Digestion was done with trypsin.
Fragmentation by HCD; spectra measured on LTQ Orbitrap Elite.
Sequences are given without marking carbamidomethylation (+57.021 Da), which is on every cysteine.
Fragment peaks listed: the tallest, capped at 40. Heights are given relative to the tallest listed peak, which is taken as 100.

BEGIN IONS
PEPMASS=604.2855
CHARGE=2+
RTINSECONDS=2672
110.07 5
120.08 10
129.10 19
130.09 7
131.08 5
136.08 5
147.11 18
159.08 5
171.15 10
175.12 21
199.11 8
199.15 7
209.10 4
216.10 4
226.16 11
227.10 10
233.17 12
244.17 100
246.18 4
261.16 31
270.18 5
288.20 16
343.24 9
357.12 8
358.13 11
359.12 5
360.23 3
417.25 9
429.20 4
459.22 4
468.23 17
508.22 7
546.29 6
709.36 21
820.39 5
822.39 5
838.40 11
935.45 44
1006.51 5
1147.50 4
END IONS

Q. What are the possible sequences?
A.
#1 ASNPEYELER (99%)

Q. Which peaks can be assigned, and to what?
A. y1 175.12, y3 417.25, y4 546.29, y5 709.36, y6 838.40, y7 935.45, y7^2+ 468.23, b2 159.08, y6-H2O 820.39, y7-H2O^2+ 459.22, a2 131.08, Imm-Y 136.08

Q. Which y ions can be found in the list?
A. y1, y3, y4, y5, y6 and y7.

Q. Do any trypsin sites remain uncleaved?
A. No site was missed.

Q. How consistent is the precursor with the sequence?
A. m/z calculated: 604.2831. Resulting error: +3.9 ppm.

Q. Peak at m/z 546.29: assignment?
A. mz=546.29; ion=y4; description=the last 4 residues (ELER), charge 1+